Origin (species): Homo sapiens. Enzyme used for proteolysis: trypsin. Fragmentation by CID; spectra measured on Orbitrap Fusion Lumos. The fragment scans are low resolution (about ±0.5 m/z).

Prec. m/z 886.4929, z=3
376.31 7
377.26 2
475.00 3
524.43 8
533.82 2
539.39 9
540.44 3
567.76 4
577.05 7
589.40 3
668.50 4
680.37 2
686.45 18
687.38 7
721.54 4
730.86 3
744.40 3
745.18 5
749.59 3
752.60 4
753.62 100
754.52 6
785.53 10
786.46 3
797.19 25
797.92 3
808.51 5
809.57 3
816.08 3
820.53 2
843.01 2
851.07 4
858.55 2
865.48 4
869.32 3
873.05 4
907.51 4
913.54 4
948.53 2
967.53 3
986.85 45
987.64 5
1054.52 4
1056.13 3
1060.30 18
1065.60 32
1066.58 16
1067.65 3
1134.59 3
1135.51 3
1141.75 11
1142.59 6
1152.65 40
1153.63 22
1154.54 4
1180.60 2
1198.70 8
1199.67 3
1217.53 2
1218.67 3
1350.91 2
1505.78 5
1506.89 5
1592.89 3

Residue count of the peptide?
Its length is 19 residues.

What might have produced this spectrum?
{"[+229.1629]-FPDYLTVSPPIGDLQVFYK[+229.1629]": "almost certain"}

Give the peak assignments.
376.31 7 y1
377.26 2 unassigned
475.00 3 unassigned
524.43 8 unassigned
533.82 2 unassigned
539.39 9 y2
540.44 3 y2 isotope
567.76 4 unassigned
577.05 7 unassigned
589.40 3 b3
668.50 4 y3-H2O
680.37 2 unassigned
686.45 18 y3
687.38 7 y3 isotope
721.54 4 unassigned
730.86 3 unassigned
744.40 3 unassigned
745.18 5 unassigned
749.59 3 unassigned
752.60 4 unassigned
753.62 100 y11²⁺
754.52 6 unassigned
785.53 10 y4
786.46 3 y4 isotope
797.19 25 y12²⁺
797.92 3 unassigned
808.51 5 unassigned
809.57 3 unassigned
816.08 3 unassigned
820.53 2 unassigned
843.01 2 unassigned
851.07 4 unassigned
858.55 2 unassigned
865.48 4 b5
869.32 3 unassigned
873.05 4 b14²⁺
907.51 4 unassigned
913.54 4 y5
948.53 2 b6-H2O
967.53 3 unassigned
986.85 45 b16²⁺
987.64 5 unassigned
1054.52 4 unassigned
1056.13 3 unassigned
1060.30 18 b17²⁺
1065.60 32 b7
1066.58 16 b7 isotope
1067.65 3 unassigned
1134.59 3 b8-H2O
1135.51 3 unassigned
1141.75 11 y7 or b18²⁺
1142.59 6 unassigned
1152.65 40 b8
1153.63 22 b8 isotope
1154.54 4 unassigned
1180.60 2 y8-H2O
1198.70 8 y8
1199.67 3 y8 isotope
1217.53 2 unassigned
1218.67 3 unassigned
1350.91 2 unassigned
1505.78 5 unassigned
1506.89 5 unassigned
1592.89 3 y12

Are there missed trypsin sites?
There are none.

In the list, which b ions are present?
b3, b5, b7, b8, b14, b16 and b17.

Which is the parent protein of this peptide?
Arginine--tRNA ligase, cytoplasmic (RARS1, P54136), residues 256 to 274.

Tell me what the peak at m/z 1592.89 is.
Ion y12 is the peak at m/z 1592.89: the last 12 residues (SPPIGDLQVFYK), charge 1+.